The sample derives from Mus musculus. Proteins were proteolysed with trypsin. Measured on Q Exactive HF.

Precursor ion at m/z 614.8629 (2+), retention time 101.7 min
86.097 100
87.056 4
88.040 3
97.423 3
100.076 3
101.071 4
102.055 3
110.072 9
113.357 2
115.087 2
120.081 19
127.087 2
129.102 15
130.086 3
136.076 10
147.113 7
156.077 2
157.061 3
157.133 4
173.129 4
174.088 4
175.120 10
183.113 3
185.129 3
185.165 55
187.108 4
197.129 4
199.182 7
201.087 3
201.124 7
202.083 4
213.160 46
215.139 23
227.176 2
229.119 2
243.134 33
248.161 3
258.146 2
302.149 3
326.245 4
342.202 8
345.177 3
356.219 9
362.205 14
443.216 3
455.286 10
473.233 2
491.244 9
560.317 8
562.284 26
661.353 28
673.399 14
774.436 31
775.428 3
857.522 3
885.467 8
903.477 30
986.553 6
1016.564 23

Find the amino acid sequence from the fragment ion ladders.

The precursor appears at m/z 614.8629 with charge 2+; its neutral mass is 1227.711 Da.

y series (read from the C-terminus; start 19.018, water plus a proton):
y1 147.113: +128.095 = K
y2 248.161: +101.048 = T
y3 362.205: +114.044 = N
y4 491.244: +129.039 = E
y5 562.284: +71.040 = A
y6 661.353: +99.069 = V
y7 774.436: +113.083 = L/I
y8 903.477: +129.041 = E
y9 1016.564: +113.087 = L/I
Step from the last y ion to MH+: 212.15 = a gap (could be L/I + V, in either order)

b ions: N-terminus first, starting mass one proton (1.007):
b2 213.160: +212.153 = a gap (could be L/I + V, in either order)
b3 326.245: +113.085 = L/I
b4 455.286: +129.041 = E

Together the steps give [gap 212.153]LELVAENTK, with each open stretch written as its mass. Any L could be I.

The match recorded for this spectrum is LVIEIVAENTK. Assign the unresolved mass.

LV weighs 212.152, for the gap of 212.153.
The peptide's calculated mass is 1227.707 Da.

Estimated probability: 99%
Labelled peaks:
y1 147.113
y2 248.161
y3 362.205
y4 491.244
y5 562.284
y6 661.353
y7 774.436
y8 903.477
y9 1016.564
b2 213.160
b3 326.245
b4 455.286
y1-H2O 129.102
y1-NH3 130.086
y3-NH3 345.177
y4-H2O 473.233
y8-H2O 885.467
a2 185.165
AE internal 201.087
IE-CO internal 215.139
IE internal 243.134
VIE internal 342.202
IEI internal 356.219
imm. L/I 86.097
imm. N 87.056
imm. E 102.055